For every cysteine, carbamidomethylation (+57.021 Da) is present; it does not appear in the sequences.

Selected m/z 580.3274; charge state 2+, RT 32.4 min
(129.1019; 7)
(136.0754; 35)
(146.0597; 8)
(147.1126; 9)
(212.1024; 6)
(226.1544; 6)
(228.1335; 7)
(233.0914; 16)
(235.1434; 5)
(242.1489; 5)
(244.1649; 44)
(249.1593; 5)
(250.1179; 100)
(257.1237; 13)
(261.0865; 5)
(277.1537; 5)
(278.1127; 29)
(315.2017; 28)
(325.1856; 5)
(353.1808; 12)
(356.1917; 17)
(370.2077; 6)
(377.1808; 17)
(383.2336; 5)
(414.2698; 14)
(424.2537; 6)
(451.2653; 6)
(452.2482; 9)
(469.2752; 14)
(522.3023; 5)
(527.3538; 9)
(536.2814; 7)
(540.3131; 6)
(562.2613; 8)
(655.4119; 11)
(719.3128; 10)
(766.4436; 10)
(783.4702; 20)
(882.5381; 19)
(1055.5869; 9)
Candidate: NYVQQIVAPK - 99%
Modifications: none
Chemical formula: C53H86N14O15
Theoretical neutral mass: 1158.6397 Da
Matched intensity: 76%
Protein: Aminopeptidase B (RNPEP, Q9H4A4)
Location: 639-648
Taxon: Homo sapiens
Neutral mass: 1158.640 Da
Assigned peaks: 147.1126 is y1 | 244.1649 is y2 | 315.2017 is y3 | 414.2698 is y4 | 527.3538 is y5 | 655.4119 is y6 | 783.4702 is y7 | 882.5381 is y8 | 278.1127 is b2 | 377.1808 is b3 | 129.1019 is y1-H2O | 226.1544 is y2-H2O | 766.4436 is y7-NH3 | 261.0865 is b2-NH3 | 250.1179 is a2 | 228.1335 is int. VQ | 242.1489 is int. QI | 257.1237 is int. QQ | 356.1917 is int. VQQ | 370.2077 is int. QQI | 469.2752 is int. VQQI | 136.0754 is Y immonium

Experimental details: Sample organism: Homo sapiens. Experimental condition: clinical group: histologically normal; time: adult; material: monocytes; extract: basic reversed-phase peptide fractionation; method: basic reversed-phase fractionation, LTQ Orbitrap Elite; fraction: 12. Which fragmentation method? HCD.